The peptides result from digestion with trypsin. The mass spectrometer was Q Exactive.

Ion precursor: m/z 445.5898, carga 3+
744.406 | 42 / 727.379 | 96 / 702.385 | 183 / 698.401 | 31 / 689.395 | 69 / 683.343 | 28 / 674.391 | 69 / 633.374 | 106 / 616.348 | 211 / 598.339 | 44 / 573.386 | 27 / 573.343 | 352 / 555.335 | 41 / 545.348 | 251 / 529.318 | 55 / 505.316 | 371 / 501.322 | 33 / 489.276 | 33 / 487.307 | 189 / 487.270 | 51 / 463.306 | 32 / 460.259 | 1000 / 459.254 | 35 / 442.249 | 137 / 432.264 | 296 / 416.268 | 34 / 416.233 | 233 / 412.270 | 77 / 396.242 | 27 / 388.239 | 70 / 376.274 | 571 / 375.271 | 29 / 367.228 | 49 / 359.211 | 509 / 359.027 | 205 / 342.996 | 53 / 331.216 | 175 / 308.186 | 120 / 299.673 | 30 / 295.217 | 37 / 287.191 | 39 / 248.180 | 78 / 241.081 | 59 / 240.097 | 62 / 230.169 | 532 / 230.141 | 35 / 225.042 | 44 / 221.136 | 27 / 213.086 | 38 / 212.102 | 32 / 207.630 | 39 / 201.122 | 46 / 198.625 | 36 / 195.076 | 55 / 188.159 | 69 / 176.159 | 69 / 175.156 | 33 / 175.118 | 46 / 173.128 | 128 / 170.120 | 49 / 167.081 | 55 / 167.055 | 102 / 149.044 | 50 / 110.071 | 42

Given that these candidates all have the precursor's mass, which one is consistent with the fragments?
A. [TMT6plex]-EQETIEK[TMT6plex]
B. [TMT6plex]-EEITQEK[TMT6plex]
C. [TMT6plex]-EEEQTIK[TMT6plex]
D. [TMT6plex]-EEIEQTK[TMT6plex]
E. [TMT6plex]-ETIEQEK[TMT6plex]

[TMT6plex]-ETIEQEK[TMT6plex] (E).

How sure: 99%
Peak assignments: 230.17 -> whole tag; 308.19 -> y3-H2O²⁺; 331.22 -> a1; 359.21 -> b1; 376.27 -> y1; 432.26 -> a2; 442.25 -> b2-H2O; 460.26 -> b2; 487.31 -> y2-H2O; 505.32 -> y2; 545.35 -> a3; 555.34 -> b3-H2O; 573.34 -> b3; 616.35 -> y3-NH3; 633.37 -> y3; 674.39 -> a4; 702.39 -> b4; 744.41 -> y4-H2O